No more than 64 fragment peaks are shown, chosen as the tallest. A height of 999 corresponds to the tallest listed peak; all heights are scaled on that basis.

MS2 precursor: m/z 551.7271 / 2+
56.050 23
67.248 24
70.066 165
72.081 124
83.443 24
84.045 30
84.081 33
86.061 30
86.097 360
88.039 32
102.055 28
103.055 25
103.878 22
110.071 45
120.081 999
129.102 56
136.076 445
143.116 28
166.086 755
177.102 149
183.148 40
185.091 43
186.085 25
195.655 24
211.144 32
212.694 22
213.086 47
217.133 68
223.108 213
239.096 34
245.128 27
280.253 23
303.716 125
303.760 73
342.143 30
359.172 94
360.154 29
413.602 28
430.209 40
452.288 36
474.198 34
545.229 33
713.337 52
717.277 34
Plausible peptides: {"DPFNAGDYGF": "99%"}
Modified residues: none; Elemental formula: C51H63N11O17; Theoretical neutral mass: 1101.4403 Da; Mass error: -0.6 ppm; Explained intensity: 67%; Cleavages seen: 7 of 9; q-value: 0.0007; Termini: one end was not made by the enzyme; Stretches of unproven order: D1-P2, G6-D7
Ion assignments: 70.066 imm. P; 88.039 a1; 120.081 imm. F; 136.076 imm. Y; 166.086 y1; 185.091 a2; 213.086 b2; 217.133 int(PF-CO); 223.108 y2; 245.128 int(PF); 342.143 b3-H2O; 359.172 int(PFN); 360.154 b3; 430.209 int(PFNA); 474.198 b4; 545.229 b5; 717.277 b7

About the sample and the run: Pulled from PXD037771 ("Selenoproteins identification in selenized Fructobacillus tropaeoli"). Organism: Fructobacillus tropaeoli. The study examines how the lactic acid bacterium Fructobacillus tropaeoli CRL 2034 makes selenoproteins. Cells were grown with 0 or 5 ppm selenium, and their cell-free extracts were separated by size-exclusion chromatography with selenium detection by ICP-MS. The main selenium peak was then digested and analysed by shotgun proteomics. The digest was prepared with trypsin. Fragmentation by HCD; spectra measured on Q Exactive HF.